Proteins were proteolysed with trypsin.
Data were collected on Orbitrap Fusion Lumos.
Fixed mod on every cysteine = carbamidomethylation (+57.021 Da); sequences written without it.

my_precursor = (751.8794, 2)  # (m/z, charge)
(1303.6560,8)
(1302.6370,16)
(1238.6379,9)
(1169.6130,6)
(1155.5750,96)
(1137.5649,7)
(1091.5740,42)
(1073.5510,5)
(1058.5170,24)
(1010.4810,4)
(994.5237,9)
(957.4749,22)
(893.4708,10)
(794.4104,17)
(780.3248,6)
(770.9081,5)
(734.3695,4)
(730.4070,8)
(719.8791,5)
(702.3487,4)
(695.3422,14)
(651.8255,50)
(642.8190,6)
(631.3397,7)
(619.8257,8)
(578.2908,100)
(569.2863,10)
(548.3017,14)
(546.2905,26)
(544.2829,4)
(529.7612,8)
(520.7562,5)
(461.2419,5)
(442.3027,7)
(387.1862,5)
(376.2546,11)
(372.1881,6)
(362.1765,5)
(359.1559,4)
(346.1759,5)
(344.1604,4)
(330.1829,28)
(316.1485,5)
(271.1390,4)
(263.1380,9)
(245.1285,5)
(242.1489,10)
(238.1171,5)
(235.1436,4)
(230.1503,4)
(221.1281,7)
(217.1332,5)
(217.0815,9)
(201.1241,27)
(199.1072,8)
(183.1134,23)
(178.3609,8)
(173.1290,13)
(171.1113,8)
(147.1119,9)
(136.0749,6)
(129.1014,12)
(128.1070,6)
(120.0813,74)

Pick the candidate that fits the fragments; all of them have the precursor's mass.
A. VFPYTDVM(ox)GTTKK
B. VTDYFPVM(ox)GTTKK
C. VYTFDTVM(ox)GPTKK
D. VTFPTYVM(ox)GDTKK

D, VTFPTYVM(ox)GDTKK. The b and y ion matches total 3 for A, 7 for B, 4 for C and 15 for D.

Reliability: 99%
Peak labels:
120.0813,immonium F
129.1014,y1-H2O
136.0749,immonium Y
147.1119,y1
171.1113,int(PT-CO)
173.1290,a2
183.1134,b2-H2O
199.1072,int(PT)
201.1241,b2
217.0815,int(DT)
217.1332,int(FP-CO)
230.1503,int(TK)
235.1436,int(YV-CO)
245.1285,int(FP)
263.1380,int(YV)
330.1829,b3-H2O
346.1759,int(TFP)
376.2546,y3
461.2419,int(PTYV)
520.7562,y9-H2O 2+
529.7612,y9 2+
546.2905,b5
548.3017,y5
569.2863,y10-H2O 2+
578.2908,y10 2+
619.8257,y11-CH4SO 2+
631.3397,y6-CH4SO
642.8190,y11-H2O 2+
651.8255,y11 2+
695.3422,y6
702.3487,y12 2+
719.8791,precursor-CH4SO 2+
730.4070,y7-CH4SO
794.4104,y7
893.4708,y8-CH4SO
957.4749,y8
994.5237,y9-CH4SO
1058.5170,y9
1091.5740,y10-CH4SO
1137.5649,y10-H2O
1155.5750,y10
1238.6379,y11-CH4SO
1302.6370,y11